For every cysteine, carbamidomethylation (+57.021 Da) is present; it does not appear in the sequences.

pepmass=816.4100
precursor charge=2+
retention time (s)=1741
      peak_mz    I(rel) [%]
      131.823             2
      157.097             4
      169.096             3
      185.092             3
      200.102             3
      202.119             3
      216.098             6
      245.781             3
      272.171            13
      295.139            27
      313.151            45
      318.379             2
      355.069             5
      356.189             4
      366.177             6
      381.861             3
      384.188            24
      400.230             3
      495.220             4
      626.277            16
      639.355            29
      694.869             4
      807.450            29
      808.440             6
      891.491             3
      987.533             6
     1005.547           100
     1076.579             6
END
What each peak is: 157.10 int(PS-CO) | 169.10 int(AP) | 185.09 int(PS) | 200.10 int(QA) | 216.10 a2 | 272.17 y2 | 313.15 a3 | 384.19 int(PSQA) | 400.23 y3 | 639.36 y6 | 694.87 y14++ | 807.45 y8 | 987.53 y10-H2O | 1005.55 y10 | 1076.58 y11
Possible sequences: {"(+43.01)-AEPSQAPTPAPAAQPR": "high"}
Mods: carbamylation on the N-terminus
Elemental formula: C69H110N22O24
Monoisotopic mass: 1630.8063 Da
Precursor error: -0.5 ppm
Share of listed intensity explained: 77%
Bond coverage: 7 of 15
Observed mass: 1630.805 Da
Order taken from the database: A1-E2, P3-Q5, P7-T8, P9-A10, P11-A13, P15-R16

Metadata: The sample originates from Homo sapiens. Cleavage enzyme: trypsin. Tandem mass spectra were obtained by HCD.